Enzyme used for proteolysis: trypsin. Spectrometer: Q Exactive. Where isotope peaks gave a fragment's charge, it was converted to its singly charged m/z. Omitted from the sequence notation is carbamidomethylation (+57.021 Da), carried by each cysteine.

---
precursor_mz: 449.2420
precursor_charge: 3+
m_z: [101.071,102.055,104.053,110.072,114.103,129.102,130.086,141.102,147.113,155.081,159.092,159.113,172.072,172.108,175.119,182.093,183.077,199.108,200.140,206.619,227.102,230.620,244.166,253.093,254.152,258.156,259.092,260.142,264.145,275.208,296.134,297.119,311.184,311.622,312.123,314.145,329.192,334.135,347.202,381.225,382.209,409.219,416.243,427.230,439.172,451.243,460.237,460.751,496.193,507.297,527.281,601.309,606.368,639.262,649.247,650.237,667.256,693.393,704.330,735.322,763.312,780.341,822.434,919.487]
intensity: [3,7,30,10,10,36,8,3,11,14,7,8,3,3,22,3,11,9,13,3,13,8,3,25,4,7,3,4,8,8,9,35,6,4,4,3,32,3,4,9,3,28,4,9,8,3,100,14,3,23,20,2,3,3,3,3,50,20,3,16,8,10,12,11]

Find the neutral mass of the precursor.
M = (m/z − 1.00728) × 3 = 1344.704 Da.

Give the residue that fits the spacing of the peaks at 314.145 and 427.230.
Subtraction gives 113.085, which matches the residue mass of leucine or isoleucine (L/I) (113.084).

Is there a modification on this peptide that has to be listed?
No, nothing to report.

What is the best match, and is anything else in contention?
QANLPESVTMKK - high

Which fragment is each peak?
y1-18: 129.102
b3-17: 297.119
imm M: 104.053
b4-18: 409.219
y4: 507.297
y6: 693.393
y7: 822.434
b2-17: 183.077
y1: 147.113
y8: 919.487
b3-18: 296.134
b4: 427.230
y1-17: 130.086
y2: 275.208
imm E: 102.055
y4^2+: 254.152
y6^2+: 347.202
a2: 172.108
a1: 101.071
y5: 606.368
y8-18^2+: 451.243
b2-18: 182.093
b3: 314.145

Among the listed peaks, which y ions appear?
y1, y2, y4, y5, y6, y7 and y8.